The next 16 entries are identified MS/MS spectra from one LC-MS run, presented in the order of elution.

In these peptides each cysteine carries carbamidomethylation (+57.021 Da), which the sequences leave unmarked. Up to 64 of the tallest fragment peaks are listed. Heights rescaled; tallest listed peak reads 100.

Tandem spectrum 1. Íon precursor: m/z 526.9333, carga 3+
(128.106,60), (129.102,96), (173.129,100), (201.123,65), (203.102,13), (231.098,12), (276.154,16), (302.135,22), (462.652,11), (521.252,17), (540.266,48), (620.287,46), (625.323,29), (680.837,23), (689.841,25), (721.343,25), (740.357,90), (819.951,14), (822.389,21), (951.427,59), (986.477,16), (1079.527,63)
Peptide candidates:
1. VTEAVKETTGASEEK	99%
PTMs: none; Bonds covered: 10 of 14; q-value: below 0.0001; Source protein: 2-hydroxymuconate tautomerase (ywhB, P70994); Location: 24-38; Order taken from the database: A4-V5, G10-S12, E14-K15
Fragment annotation:
(128.106,60) unassigned, (129.102,96) y1-H2O, (173.129,100) a2, (201.123,65) b2, (203.102,13) y3++, (231.098,12) int. TE, (276.154,16) y2, (302.135,22) y6-NH3++, (462.652,11) unassigned, (521.252,17) parent-NH3+++, (540.266,48) y10++, (620.287,46) y6, (625.323,29) y12++, (680.837,23) y13-H2O++, (689.841,25) y13++, (721.343,25) y7, (740.357,90) y14++, (819.951,14) unassigned, (822.389,21) y8, (951.427,59) y9, (986.477,16) unassigned, (1079.527,63) y10

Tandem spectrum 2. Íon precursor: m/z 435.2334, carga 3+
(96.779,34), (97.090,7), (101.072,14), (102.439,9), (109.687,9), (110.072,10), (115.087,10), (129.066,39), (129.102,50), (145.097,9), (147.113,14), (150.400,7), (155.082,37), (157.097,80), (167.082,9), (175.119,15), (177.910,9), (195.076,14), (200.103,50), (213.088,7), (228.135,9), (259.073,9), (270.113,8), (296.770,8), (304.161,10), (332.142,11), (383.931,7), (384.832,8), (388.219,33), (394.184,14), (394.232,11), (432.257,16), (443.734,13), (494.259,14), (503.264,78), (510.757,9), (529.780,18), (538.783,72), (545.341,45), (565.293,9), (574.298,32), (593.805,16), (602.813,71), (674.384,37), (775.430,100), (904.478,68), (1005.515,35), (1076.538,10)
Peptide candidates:
1. VGAATETELKER	99%
PTMs: none; Bonds covered: 11 of 11; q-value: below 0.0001; Source protein: Chaperonin GroEL (groEL, P28598); Location: 379-390; Order taken from the database: none
Fragment annotation:
(96.779,34) unassigned, (97.090,7) unassigned, (101.072,14) int. GA-CO, (102.439,9) unassigned, (109.687,9) unassigned, (110.072,10) unassigned, (115.087,10) unassigned, (129.066,39) int. GA, (129.102,50) a2, (145.097,9) unassigned, (147.113,14) unassigned, (150.400,7) unassigned, (155.082,37) unassigned, (157.097,80) b2, (167.082,9) unassigned, (175.119,15) y1, (177.910,9) unassigned, (195.076,14) unassigned, (200.103,50) int. GAA, (213.088,7) unassigned, (228.135,9) b3, (259.073,9) unassigned, (270.113,8) unassigned, (296.770,8) unassigned, (304.161,10) y2, (332.142,11) unassigned, (383.931,7) unassigned, (384.832,8) unassigned, (388.219,33) y6++, (394.184,14) unassigned, (394.232,11) unassigned, (432.257,16) y3, (443.734,13) y7-H2O++, (494.259,14) y8-H2O++, (503.264,78) y8++, (510.757,9) unassigned, (529.780,18) y9-H2O++, (538.783,72) y9++, (545.341,45) y4, (565.293,9) b11++, (574.298,32) y10++, (593.805,16) y11-H2O++, (602.813,71) y11++, (674.384,37) y5, (775.430,100) y6, (904.478,68) y7, (1005.515,35) y8, (1076.538,10) unassigned

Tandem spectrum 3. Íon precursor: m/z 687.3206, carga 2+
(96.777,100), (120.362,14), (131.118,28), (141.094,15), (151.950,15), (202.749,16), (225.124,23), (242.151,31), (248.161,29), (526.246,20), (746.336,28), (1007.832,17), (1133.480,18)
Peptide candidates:
1. LQNNSAGYYDTK	90%
PTMs: none; Bonds covered: 4 of 11; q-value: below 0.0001; Source protein: Flagellar hook-associated protein 1 (flgK, P39810); Location: 87-98; Order taken from the database: L1-Q2, N3-A6, G7-Y8, Y9-D10, T11-K12
Fragment annotation:
(96.777,100) unassigned, (120.362,14) unassigned, (131.118,28) unassigned, (141.094,15) unassigned, (151.950,15) unassigned, (202.749,16) unassigned, (225.124,23) b2-NH3, (242.151,31) b2, (248.161,29) y2, (526.246,20) y4, (746.336,28) y6, (1007.832,17) unassigned, (1133.480,18) unassigned

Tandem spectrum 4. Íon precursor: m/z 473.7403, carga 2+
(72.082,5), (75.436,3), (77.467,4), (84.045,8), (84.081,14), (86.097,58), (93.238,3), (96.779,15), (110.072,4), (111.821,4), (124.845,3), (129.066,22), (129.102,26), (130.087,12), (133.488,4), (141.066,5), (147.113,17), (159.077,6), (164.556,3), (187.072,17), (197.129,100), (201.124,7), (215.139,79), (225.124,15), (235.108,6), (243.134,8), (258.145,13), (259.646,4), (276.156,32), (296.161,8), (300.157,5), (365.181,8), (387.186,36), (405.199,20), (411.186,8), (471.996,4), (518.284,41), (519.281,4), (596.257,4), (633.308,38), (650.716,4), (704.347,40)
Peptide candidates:
1. EIADIEEK	99%
PTMs: none; Bonds covered: 6 of 7; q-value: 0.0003; Source protein: Uncharacterized membrane protein YhaH (yhaH, O07516); Location: 101-108; Order taken from the database: E1-I2
Fragment annotation:
(72.082,5) unassigned, (75.436,3) unassigned, (77.467,4) unassigned, (84.045,8) immonium E-H2O, (84.081,14) immonium K-NH3, (86.097,58) immonium L/I, (93.238,3) unassigned, (96.779,15) unassigned, (110.072,4) unassigned, (111.821,4) unassigned, (124.845,3) unassigned, (129.066,22) unassigned, (129.102,26) y1-H2O, (130.087,12) y1-NH3, (133.488,4) unassigned, (141.066,5) unassigned, (147.113,17) y1, (159.077,6) int. AD-CO, (164.556,3) unassigned, (187.072,17) int. AD, (197.129,100) unassigned, (201.124,7) unassigned, (215.139,79) a2, (225.124,15) b2-H2O, (235.108,6) unassigned, (243.134,8) b2, (258.145,13) y2-H2O, (259.646,4) y4++, (276.156,32) y2, (296.161,8) b3-H2O, (300.157,5) int. IAD, (365.181,8) unassigned, (387.186,36) y3-H2O, (405.199,20) y3, (411.186,8) b4-H2O, (471.996,4) unassigned, (518.284,41) y4, (519.281,4) unassigned, (596.257,4) unassigned, (633.308,38) y5, (650.716,4) unassigned, (704.347,40) y6

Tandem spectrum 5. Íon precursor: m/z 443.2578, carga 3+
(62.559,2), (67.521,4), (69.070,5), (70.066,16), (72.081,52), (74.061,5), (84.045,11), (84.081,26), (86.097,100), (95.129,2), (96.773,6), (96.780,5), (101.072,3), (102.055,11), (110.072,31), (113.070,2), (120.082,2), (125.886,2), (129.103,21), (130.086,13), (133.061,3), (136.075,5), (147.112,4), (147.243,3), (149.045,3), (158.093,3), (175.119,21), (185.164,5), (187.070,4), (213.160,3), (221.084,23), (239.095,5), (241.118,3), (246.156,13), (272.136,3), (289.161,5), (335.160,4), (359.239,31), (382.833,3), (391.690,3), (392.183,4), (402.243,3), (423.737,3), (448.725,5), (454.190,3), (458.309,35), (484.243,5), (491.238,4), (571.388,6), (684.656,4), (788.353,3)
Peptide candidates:
1. KLEEAGEIVIAR	90%
PTMs: none; Bonds covered: 5 of 11; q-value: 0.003; Source protein: Flagellar motor switch protein FliG (fliG, P23448); Location: 319-330; Order taken from the database: K1-E7
Fragment annotation:
(62.559,2) unassigned, (67.521,4) unassigned, (69.070,5) unassigned, (70.066,16) unassigned, (72.081,52) immonium V, (74.061,5) unassigned, (84.045,11) immonium E-H2O, (84.081,26) immonium K-NH3, (86.097,100) immonium L/I, (95.129,2) unassigned, (96.773,6) unassigned, (96.780,5) unassigned, (101.072,3) unassigned, (102.055,11) immonium E, (110.072,31) unassigned, (113.070,2) unassigned, (120.082,2) unassigned, (125.886,2) unassigned, (129.103,21) unassigned, (130.086,13) unassigned, (133.061,3) unassigned, (136.075,5) unassigned, (147.112,4) unassigned, (147.243,3) unassigned, (149.045,3) unassigned, (158.093,3) y1-NH3, (175.119,21) y1, (185.164,5) int. IV-CO, (187.070,4) int. GE, (213.160,3) int. IV, (221.084,23) unassigned, (239.095,5) unassigned, (241.118,3) unassigned, (246.156,13) y2, (272.136,3) unassigned, (289.161,5) unassigned, (335.160,4) unassigned, (359.239,31) y3, (382.833,3) unassigned, (391.690,3) unassigned, (392.183,4) unassigned, (402.243,3) unassigned, (423.737,3) unassigned, (448.725,5) unassigned, (454.190,3) unassigned, (458.309,35) y4, (484.243,5) unassigned, (491.238,4) unassigned, (571.388,6) y5, (684.656,4) unassigned, (788.353,3) unassigned

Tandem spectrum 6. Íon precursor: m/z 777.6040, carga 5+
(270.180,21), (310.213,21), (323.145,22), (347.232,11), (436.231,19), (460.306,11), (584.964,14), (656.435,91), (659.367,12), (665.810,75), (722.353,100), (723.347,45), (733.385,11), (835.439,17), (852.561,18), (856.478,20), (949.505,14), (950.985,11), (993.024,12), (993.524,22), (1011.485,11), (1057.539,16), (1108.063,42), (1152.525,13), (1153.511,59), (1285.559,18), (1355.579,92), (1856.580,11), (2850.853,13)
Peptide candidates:
1. GGHAIITADHGNADILITESGEPHTAHTTNPVPVIVTK	90%
PTMs: none; Bonds covered: 13 of 37; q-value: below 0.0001; Source protein: 2,3-bisphosphoglycerate-independent phosphoglycerate mutase (gpmI, P39773); Location: 436-473; Order taken from the database: G1-A4, I6-D14, G21-E22, P23-N30, P31-V32, P33-V34, V36-K38
Fragment annotation:
(270.180,21) unassigned, (310.213,21) int. PVI, (323.145,22) b4, (347.232,11) y3, (436.231,19) b5, (460.306,11) y4, (584.964,14) unassigned, (656.435,91) y6, (659.367,12) unassigned, (665.810,75) b14++, (722.353,100) b15++, (723.347,45) unassigned, (733.385,11) unassigned, (835.439,17) b17++, (852.561,18) y8, (856.478,20) y16++, (949.505,14) y18++, (950.985,11) unassigned, (993.024,12) y19++, (993.524,22) y19++ isotope, (1011.485,11) b30+++, (1057.539,16) y20++, (1108.063,42) y21++, (1152.525,13) unassigned, (1153.511,59) unassigned, (1285.559,18) unassigned, (1355.579,92) unassigned, (1856.580,11) unassigned, (2850.853,13) unassigned

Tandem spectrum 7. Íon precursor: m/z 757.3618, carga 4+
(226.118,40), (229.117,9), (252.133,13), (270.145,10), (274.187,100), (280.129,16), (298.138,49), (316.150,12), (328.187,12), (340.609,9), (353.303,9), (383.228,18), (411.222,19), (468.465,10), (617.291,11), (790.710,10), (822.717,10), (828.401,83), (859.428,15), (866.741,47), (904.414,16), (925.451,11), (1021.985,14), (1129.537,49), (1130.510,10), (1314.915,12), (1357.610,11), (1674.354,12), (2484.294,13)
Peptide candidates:
1. ESVLDPQGSAVQHALHSM[+15.9949]TYNEVQDVR	90%
PTMs: oxidation on M18; Bonds covered: 8 of 26; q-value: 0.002; Source protein: Phosphoribosylformylglycinamidine synthase subunit PurS (purS, P12049); Location: 12-38; Order taken from the database: E1-V3, P6-Q7, G8-A10, V11-H16, S17-Y20, N21-D25, V26-R27
Fragment annotation:
(226.118,40) int. PQ, (229.117,9) int. LD, (252.133,13) unassigned, (270.145,10) unassigned, (274.187,100) y2, (280.129,16) unassigned, (298.138,49) b3-H2O, (316.150,12) b3, (328.187,12) int. VLD, (340.609,9) unassigned, (353.303,9) unassigned, (383.228,18) unassigned, (411.222,19) b4-H2O, (468.465,10) unassigned, (617.291,11) unassigned, (790.710,10) unassigned, (822.717,10) unassigned, (828.401,83) y22+++, (859.428,15) y7, (866.741,47) y23+++, (904.414,16) unassigned, (925.451,11) unassigned, (1021.985,14) y17++, (1129.537,49) y20++, (1130.510,10) unassigned, (1314.915,12) unassigned, (1357.610,11) y11, (1674.354,12) unassigned, (2484.294,13) unassigned

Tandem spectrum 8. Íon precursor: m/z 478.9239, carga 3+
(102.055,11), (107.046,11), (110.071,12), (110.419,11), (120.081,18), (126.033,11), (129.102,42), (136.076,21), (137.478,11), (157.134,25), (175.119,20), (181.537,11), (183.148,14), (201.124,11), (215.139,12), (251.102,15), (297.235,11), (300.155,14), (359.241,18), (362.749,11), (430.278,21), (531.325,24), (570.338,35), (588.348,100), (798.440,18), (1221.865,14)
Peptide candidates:
1. LADYGVEVGTAALR	90%
PTMs: none; Bonds covered: 6 of 13; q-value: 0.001; Source protein: Putative dipeptidase YkvY (ykvY, O31689); Location: 152-165; Order taken from the database: L1-D3, Y4-V8, A12-L13
Fragment annotation:
(102.055,11) immonium E, (107.046,11) unassigned, (110.071,12) unassigned, (110.419,11) unassigned, (120.081,18) unassigned, (126.033,11) unassigned, (129.102,42) unassigned, (136.076,21) immonium Y, (137.478,11) unassigned, (157.134,25) a2, (175.119,20) y1, (181.537,11) unassigned, (183.148,14) unassigned, (201.124,11) unassigned, (215.139,12) unassigned, (251.102,15) unassigned, (297.235,11) unassigned, (300.155,14) b3, (359.241,18) y3, (362.749,11) unassigned, (430.278,21) y4, (531.325,24) y5, (570.338,35) y6-H2O, (588.348,100) y6, (798.440,18) y8-H2O, (1221.865,14) unassigned

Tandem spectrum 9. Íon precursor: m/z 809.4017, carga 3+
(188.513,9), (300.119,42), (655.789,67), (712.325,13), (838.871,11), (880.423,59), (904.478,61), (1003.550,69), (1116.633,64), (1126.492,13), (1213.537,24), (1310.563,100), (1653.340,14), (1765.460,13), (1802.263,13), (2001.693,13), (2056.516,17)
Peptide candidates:
1. KSPFTTIEVLPSDMGGNYDNLK	90%
PTMs: none; Bonds covered: 6 of 21; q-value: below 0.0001; Source protein: Lipoyl synthase (lipA, O32129); Location: 132-153; Order taken from the database: K1-E8, D13-M14, G15-K22
Fragment annotation:
(188.513,9) unassigned, (300.119,42) int. PSD, (655.789,67) y12++, (712.325,13) y13++, (838.871,11) unassigned, (880.423,59) y8, (904.478,61) b8, (1003.550,69) b9, (1116.633,64) b10, (1126.492,13) y10, (1213.537,24) y11, (1310.563,100) y12, (1653.340,14) unassigned, (1765.460,13) unassigned, (1802.263,13) unassigned, (2001.693,13) unassigned, (2056.516,17) unassigned

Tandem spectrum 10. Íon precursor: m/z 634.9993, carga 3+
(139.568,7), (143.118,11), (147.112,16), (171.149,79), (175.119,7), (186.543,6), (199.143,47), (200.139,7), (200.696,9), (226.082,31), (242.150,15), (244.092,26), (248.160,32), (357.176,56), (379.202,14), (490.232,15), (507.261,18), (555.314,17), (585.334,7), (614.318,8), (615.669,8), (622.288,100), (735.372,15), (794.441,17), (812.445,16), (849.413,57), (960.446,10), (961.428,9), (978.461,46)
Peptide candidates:
1. VVLQDLSGIENIDQMTK	99%
PTMs: none; Bonds covered: 11 of 16; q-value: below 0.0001; Source protein: ATP phosphoribosyltransferase regulatory subunit (hisZ, O34459); Location: 357-373; Order taken from the database: L3-D5, L6-G8
Fragment annotation:
(139.568,7) unassigned, (143.118,11) unassigned, (147.112,16) y1, (171.149,79) a2, (175.119,7) unassigned, (186.543,6) unassigned, (199.143,47) b2, (200.139,7) unassigned, (200.696,9) unassigned, (226.082,31) unassigned, (242.150,15) int. LQ, (244.092,26) int. QD, (248.160,32) y2, (357.176,56) int. LQD, (379.202,14) y3, (490.232,15) y4-NH3, (507.261,18) y4, (555.314,17) b5, (585.334,7) unassigned, (614.318,8) unassigned, (615.669,8) unassigned, (622.288,100) y5, (735.372,15) y6, (794.441,17) b8-H2O, (812.445,16) b8, (849.413,57) y7, (960.446,10) y8-H2O, (961.428,9) y8-NH3, (978.461,46) y8

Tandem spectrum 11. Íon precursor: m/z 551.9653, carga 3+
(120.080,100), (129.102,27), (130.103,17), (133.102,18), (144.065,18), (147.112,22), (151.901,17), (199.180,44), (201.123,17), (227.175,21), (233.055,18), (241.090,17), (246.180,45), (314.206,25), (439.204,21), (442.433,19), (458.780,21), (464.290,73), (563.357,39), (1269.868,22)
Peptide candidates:
1. ILSMSTTEEVVAFVK	90%
PTMs: none; Bonds covered: 6 of 14; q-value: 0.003; Source protein: Phosphoenolpyruvate-protein phosphotransferase (ptsI, P08838); Location: 552-566; Order taken from the database: M4-V10, A12-F13
Fragment annotation:
(120.080,100) immonium F, (129.102,27) y1-H2O, (130.103,17) unassigned, (133.102,18) unassigned, (144.065,18) unassigned, (147.112,22) y1, (151.901,17) unassigned, (199.180,44) a2, (201.123,17) int. LS, (227.175,21) b2, (233.055,18) unassigned, (241.090,17) unassigned, (246.180,45) y2, (314.206,25) b3, (439.204,21) unassigned, (442.433,19) unassigned, (458.780,21) unassigned, (464.290,73) y4, (563.357,39) y5, (1269.868,22) unassigned

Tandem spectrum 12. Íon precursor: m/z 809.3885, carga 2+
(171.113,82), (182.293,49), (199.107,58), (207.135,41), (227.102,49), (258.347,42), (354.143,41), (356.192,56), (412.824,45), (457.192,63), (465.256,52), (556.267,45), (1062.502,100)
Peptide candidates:
1. TPEEVTEFLSEHIS	90%
PTMs: none; Bonds covered: 4 of 13; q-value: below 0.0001; Source protein: Thioredoxin-like protein YdbP (ydbP, P96611); Location: 93-106; Order taken from the database: T1-P2, T6-E11, H12-S14
Fragment annotation:
(171.113,82) a2, (182.293,49) unassigned, (199.107,58) b2, (207.135,41) unassigned, (227.102,49) int. PE, (258.347,42) unassigned, (354.143,41) unassigned, (356.192,56) y3, (412.824,45) unassigned, (457.192,63) b4, (465.256,52) unassigned, (556.267,45) unassigned, (1062.502,100) y9

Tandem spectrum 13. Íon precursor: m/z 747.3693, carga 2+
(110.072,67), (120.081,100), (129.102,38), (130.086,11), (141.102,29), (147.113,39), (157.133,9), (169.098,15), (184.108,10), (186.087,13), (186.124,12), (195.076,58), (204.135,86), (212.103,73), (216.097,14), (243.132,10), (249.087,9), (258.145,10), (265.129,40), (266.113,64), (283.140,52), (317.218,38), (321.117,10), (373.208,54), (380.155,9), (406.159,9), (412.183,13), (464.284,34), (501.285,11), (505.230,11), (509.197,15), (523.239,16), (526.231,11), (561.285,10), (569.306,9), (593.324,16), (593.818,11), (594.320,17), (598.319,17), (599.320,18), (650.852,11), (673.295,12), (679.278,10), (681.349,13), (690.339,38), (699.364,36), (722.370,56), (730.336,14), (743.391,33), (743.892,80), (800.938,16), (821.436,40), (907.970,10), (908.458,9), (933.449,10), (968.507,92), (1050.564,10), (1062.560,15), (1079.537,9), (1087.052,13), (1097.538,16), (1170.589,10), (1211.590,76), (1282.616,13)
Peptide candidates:
1. NPANEFVEEFIGK	99%
PTMs: none; Bonds covered: 12 of 12; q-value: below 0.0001; Source protein: Glycine betaine/carnitine/choline transport ATP-binding protein OpuCA (opuCA, O34992); Location: 226-238; Order taken from the database: none
Fragment annotation:
(110.072,67) unassigned, (120.081,100) immonium F, (129.102,38) y1-H2O, (130.086,11) y1-NH3, (141.102,29) int. PA-CO, (147.113,39) y1, (157.133,9) unassigned, (169.098,15) int. PA, (184.108,10) a2, (186.087,13) int. AN, (186.124,12) y2-H2O, (195.076,58) b2-NH3, (204.135,86) y2, (212.103,73) b2, (216.097,14) unassigned, (243.132,10) unassigned, (249.087,9) unassigned, (258.145,10) unassigned, (265.129,40) b3-H2O, (266.113,64) b3-NH3, (283.140,52) b3, (317.218,38) y3, (321.117,10) unassigned, (373.208,54) unassigned, (380.155,9) b4-NH3, (406.159,9) int. EEF, (412.183,13) int. PANE, (464.284,34) y4, (501.285,11) unassigned, (505.230,11) int. EFVE, (509.197,15) b5-NH3, (523.239,16) unassigned, (526.231,11) b5, (561.285,10) unassigned, (569.306,9) unassigned, (593.324,16) y5, (593.818,11) unassigned, (594.320,17) unassigned, (598.319,17) unassigned, (599.320,18) unassigned, (650.852,11) unassigned, (673.295,12) b6, (679.278,10) unassigned, (681.349,13) y12-H2O++, (690.339,38) y12++, (699.364,36) unassigned, (722.370,56) y6, (730.336,14) unassigned, (743.391,33) unassigned, (743.892,80) unassigned, (800.938,16) unassigned, (821.436,40) y7, (907.970,10) unassigned, (908.458,9) unassigned, (933.449,10) unassigned, (968.507,92) y8, (1050.564,10) unassigned, (1062.560,15) unassigned, (1079.537,9) y9-H2O, (1087.052,13) unassigned, (1097.538,16) y9, (1170.589,10) unassigned, (1211.590,76) y10, (1282.616,13) y11

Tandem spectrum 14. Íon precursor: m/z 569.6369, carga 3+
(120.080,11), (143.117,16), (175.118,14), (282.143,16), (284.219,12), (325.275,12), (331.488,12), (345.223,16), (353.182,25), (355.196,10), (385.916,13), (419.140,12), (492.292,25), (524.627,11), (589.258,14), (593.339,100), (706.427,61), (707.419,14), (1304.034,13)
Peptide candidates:
1. EAVAVSESDILTFAVR	90%
PTMs: none; Bonds covered: 5 of 15; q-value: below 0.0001; Source protein: Thiazole synthase (thiG, O31618); Location: 30-45; Order taken from the database: E1-I10, A14-V15
Fragment annotation:
(120.080,11) immonium F, (143.117,16) unassigned, (175.118,14) y1, (282.143,16) b3-H2O, (284.219,12) unassigned, (325.275,12) unassigned, (331.488,12) unassigned, (345.223,16) y3, (353.182,25) b4-H2O, (355.196,10) unassigned, (385.916,13) unassigned, (419.140,12) int. SESD, (492.292,25) y4, (524.627,11) unassigned, (589.258,14) unassigned, (593.339,100) y5, (706.427,61) y6, (707.419,14) unassigned, (1304.034,13) unassigned

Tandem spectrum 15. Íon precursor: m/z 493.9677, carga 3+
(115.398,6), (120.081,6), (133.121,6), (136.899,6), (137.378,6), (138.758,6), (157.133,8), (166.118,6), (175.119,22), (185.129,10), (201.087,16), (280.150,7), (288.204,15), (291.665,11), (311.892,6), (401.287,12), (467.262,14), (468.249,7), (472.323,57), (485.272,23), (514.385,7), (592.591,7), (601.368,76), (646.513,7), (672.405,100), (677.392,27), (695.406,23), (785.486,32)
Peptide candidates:
1. QLSVGPLLAEAIIR	99%
PTMs: none; Bonds covered: 8 of 13; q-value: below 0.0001; Source protein: Ribose-phosphate pyrophosphokinase (prs, P14193); Location: 292-305; Order taken from the database: Q1-G5, P6-L7
Fragment annotation:
(115.398,6) unassigned, (120.081,6) unassigned, (133.121,6) unassigned, (136.899,6) unassigned, (137.378,6) unassigned, (138.758,6) unassigned, (157.133,8) int. LA-CO, (166.118,6) unassigned, (175.119,22) y1, (185.129,10) int. LA, (201.087,16) int. AE, (280.150,7) unassigned, (288.204,15) y2, (291.665,11) unassigned, (311.892,6) unassigned, (401.287,12) y3, (467.262,14) b5-H2O, (468.249,7) b5-NH3, (472.323,57) y4, (485.272,23) b5, (514.385,7) unassigned, (592.591,7) unassigned, (601.368,76) y5, (646.513,7) unassigned, (672.405,100) y6, (677.392,27) b7-H2O, (695.406,23) b7, (785.486,32) y7

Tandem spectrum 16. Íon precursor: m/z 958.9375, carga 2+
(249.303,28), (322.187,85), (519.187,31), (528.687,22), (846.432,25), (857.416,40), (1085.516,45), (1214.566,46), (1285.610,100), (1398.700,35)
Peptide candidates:
1. NDTGMLAEVEGYVTDFR	90%
PTMs: none; Bonds covered: 6 of 16; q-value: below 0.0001; Source protein: Flagellar secretion chaperone FliS (fliS, P39739); Location: 96-112; Order taken from the database: N1-M5, V9-E10, G11-D15, F16-R17
Fragment annotation:
(249.303,28) unassigned, (322.187,85) y2, (519.187,31) b5, (528.687,22) unassigned, (846.432,25) unassigned, (857.416,40) y7, (1085.516,45) y9, (1214.566,46) y10, (1285.610,100) y11, (1398.700,35) y12

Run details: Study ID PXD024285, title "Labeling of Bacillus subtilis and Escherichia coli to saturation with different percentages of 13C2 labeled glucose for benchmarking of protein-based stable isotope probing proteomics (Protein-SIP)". The study covers Escherichia coli and Bacillus subtilis subsp. subtilis 6051-HGW. Sample details: strain: ATCC 6051; material: cells; medium: Bacillus minimal medium with glucose; treatment: glucose-2-13C labeling; dose: 0% 13C2 glucose (natural abundance). Digest: trypsin. Instrument and fragmentation method: Q Exactive Plus, HCD.